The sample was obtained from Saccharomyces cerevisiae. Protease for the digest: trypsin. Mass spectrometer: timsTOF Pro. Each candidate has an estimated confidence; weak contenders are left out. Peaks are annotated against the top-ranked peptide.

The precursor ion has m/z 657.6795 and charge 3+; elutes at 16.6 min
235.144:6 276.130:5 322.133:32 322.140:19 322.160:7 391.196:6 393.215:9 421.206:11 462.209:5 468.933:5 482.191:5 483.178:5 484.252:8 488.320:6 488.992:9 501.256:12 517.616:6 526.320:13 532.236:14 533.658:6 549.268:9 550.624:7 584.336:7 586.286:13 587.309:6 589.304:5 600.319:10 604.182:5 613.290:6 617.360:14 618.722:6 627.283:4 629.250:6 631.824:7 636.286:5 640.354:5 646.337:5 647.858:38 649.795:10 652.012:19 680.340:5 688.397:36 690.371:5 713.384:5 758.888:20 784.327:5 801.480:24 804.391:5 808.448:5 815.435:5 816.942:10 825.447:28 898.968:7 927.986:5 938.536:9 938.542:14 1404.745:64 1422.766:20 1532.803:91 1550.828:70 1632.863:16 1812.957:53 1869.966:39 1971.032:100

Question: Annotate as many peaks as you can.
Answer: 322.140 b3; 391.196 internal YVQ; 393.215 a4; 421.206 b4; 484.252 internal VQQQ; 488.320 y4; 526.320 y9²⁺; 532.236 b5-NH3; 549.268 b5; 617.360 y5; 647.858 y11²⁺; 652.012 precursor-NH3³⁺; 688.397 y6; 801.480 y7; 816.942 y14-NH3²⁺; 825.447 y14²⁺; 898.968 b16²⁺; 938.542 y8; 1404.745 y12-H2O; 1422.766 y12; 1532.803 y13-H2O; 1550.828 y13; 1632.863 y14-NH3; 1812.957 y15; 1869.966 y16; 1971.032 precursor

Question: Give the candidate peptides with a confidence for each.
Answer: TGYVQQQDIHIAELTVR
ID confidence: 0.99